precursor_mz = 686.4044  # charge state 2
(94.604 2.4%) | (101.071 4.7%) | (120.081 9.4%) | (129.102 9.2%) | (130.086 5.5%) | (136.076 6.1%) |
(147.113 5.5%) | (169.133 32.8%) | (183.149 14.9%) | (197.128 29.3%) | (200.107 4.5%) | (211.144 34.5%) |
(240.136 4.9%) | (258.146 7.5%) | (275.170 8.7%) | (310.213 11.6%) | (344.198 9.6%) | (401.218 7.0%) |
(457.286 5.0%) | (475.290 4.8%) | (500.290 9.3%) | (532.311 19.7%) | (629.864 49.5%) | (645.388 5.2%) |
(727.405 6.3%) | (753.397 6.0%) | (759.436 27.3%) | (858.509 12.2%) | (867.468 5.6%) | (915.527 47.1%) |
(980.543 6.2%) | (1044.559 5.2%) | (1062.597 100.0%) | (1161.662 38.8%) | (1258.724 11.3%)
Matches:
* IPVFGVNIGTVQK - secure
Modified residues: none
Molecular formula: C64H106N16O17
Theoretical neutral mass: 1370.7922 Da
Precursor mass error: +1.5 ppm
Cleavages seen: 11 of 12
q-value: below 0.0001
Organism: Toxoplasma gondii
Observed mass: 1370.794 Da
Residues whose order the peaks leave open: T10-V11
Labelled peaks: 101.071 (imm(Q)), 120.081 (imm(F)), 129.102 (y1-H2O), 130.086 (y1-NH3), 147.113 (y1), 169.133 (int. PV-CO), 183.149 (a2), 197.128 (int. PV), 211.144 (b2), 258.146 (y2-NH3), 275.170 (y2), 310.213 (b3), 344.198 (int. PVF), 401.218 (int. PVFG), 457.286 (b4), 475.290 (y4), 500.290 (int. PVFGV), 532.311 (y5), 629.864 (y12²⁺), 645.388 (y6), 727.405 (b7), 759.436 (y7), 858.509 (y8), 915.527 (y9), 980.543 (b10-H2O), 1062.597 (y10), 1161.662 (y11), 1258.724 (y12)

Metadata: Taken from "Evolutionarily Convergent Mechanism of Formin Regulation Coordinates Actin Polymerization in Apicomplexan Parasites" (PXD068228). Source organism: Toxoplasma gondii ME49. Sample conditions: strain: ME49; extract: in-gel tryptic digest. Proteins were cut into peptides with trypsin. Mass spectrometer: Orbitrap Eclipse.